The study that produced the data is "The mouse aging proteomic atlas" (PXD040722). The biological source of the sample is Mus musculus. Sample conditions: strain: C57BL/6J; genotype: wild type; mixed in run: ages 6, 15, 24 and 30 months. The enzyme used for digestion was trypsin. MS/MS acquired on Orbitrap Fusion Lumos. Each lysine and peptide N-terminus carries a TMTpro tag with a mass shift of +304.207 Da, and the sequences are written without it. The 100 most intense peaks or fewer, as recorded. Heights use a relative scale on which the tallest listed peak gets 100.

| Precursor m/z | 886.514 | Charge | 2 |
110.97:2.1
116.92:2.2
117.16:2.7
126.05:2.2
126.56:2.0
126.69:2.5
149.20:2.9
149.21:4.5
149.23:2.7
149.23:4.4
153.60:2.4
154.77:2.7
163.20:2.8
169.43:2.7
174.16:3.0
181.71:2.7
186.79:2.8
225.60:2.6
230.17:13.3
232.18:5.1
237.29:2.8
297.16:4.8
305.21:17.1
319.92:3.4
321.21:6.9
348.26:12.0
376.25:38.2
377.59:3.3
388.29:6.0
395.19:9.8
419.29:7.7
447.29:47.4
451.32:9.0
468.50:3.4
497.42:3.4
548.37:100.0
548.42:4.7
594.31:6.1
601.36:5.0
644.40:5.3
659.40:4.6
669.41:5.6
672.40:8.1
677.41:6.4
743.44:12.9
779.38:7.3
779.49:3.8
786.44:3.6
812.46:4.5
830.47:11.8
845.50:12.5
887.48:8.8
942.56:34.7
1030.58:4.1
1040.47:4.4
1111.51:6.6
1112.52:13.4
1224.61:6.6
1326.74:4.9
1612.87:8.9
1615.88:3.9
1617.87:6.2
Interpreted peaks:
451.32,y1 +K
548.37,y2 +P
677.41,y3 +E
845.50,y5 +PA
942.56,y6 +P
376.25,b1 +A
447.29,b2 +A
601.36,b4 +PG
672.40,b5 +A
743.44,b6 +A
830.47,b7 +S
659.40,y3-H2O
812.46,b7-H2O
348.26,a1
419.29,a2
644.40,a5
297.16,int. APGA
395.19,int. PPAE
305.21,tag ion
First choice: AAPGAASPPAEPK
Reliability: confident, 99%
Modifications: only the fixed ones
Formula: C67[13C]14H132N16[15N]4O23
Explained intensity: 64%
Protein: Ubiquilin-2 (Ubqln2, Q9QZM0)
Location: 19-31
Peptide ends: one end was not made by the enzyme